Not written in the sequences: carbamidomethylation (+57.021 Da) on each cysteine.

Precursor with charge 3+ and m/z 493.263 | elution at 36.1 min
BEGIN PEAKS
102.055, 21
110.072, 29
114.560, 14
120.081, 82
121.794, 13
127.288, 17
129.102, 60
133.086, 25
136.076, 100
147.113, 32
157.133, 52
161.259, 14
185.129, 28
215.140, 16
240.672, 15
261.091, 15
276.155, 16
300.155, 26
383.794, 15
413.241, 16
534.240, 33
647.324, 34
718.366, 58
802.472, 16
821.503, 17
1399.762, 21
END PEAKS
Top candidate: LDALYALALEEEK 98%
PTMs: none
Calculated mass: 1476.7712 Da
Matched intensity: 61%
Backbone bonds with an ion: 7 of 12
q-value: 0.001
Neutral mass: 1476.767 Da
Order taken from the database: L1-A3, Y5-L7
Annotation:
102.06 → Imm-E
129.10 → y1-18
136.08 → Imm-Y
147.11 → y1
157.13 → int AL-28
185.13 → int AL
276.16 → y2
300.16 → b3
413.24 → b4
534.24 → y4
647.32 → y5
718.37 → y6

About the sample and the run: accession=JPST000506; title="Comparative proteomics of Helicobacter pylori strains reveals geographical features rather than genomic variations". Sample details: organism: Helicobacter pylori. The proteins underwent trypsin digestion.